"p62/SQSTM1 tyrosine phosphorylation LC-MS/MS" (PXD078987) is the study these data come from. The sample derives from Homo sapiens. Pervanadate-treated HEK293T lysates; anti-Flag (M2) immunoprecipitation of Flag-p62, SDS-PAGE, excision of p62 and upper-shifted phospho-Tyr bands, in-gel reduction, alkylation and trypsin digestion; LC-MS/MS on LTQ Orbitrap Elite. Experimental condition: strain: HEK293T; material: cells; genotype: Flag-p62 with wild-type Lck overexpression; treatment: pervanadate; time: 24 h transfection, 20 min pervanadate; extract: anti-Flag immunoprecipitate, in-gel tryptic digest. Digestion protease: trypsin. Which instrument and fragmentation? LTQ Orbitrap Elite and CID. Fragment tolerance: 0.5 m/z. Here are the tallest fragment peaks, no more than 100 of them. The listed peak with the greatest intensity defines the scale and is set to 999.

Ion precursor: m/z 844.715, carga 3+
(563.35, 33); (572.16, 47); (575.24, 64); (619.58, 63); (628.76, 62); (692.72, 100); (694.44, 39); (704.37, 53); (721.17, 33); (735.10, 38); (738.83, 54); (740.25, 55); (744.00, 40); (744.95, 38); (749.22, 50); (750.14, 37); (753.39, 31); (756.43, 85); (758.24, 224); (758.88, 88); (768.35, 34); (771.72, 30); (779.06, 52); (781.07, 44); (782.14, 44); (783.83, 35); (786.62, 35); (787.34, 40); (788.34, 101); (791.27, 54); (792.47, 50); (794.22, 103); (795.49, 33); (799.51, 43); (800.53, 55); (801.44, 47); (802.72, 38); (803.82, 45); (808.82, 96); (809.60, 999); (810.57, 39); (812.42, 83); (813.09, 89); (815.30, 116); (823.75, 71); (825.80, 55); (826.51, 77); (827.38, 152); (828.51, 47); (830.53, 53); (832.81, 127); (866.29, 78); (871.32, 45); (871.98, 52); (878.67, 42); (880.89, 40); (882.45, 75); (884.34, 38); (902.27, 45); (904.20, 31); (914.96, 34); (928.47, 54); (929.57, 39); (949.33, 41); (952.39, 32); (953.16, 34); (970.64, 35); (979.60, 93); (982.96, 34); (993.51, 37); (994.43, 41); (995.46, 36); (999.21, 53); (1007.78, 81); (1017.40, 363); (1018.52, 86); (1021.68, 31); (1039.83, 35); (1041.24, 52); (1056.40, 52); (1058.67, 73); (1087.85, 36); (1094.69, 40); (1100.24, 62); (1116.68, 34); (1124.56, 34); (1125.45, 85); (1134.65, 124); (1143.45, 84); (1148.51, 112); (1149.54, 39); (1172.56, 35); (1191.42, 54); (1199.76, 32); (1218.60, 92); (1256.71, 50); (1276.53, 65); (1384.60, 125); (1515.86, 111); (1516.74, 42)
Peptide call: EVDPSTGELQSLQMPESEGPSSLD (0.90)
PTMs: none
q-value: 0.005
Protein: Sequestosome-1 (SQSTM1, Q13501)
Neutral mass: 2531.123 Da
Specificity: one end was not made by the enzyme
Matched peaks:
- 1017.40: y10
- 758.24: b14^2
- 1384.60: b13
- 1134.65: b22-H2O^2
- 815.30: b8
- 1148.51: y11
- 692.72: b13^2
- 979.60: b18^2
- 1018.52: y10+i
- 1125.45: b11-H2O
- 1143.45: b11 or b22^2
- 1007.78: b19^2
- 1276.53: y12
- 575.24: y6
- 928.47: b9
- 791.27: y8
- 704.37: y7
- 1149.54: y11+i
- 929.57: b9+i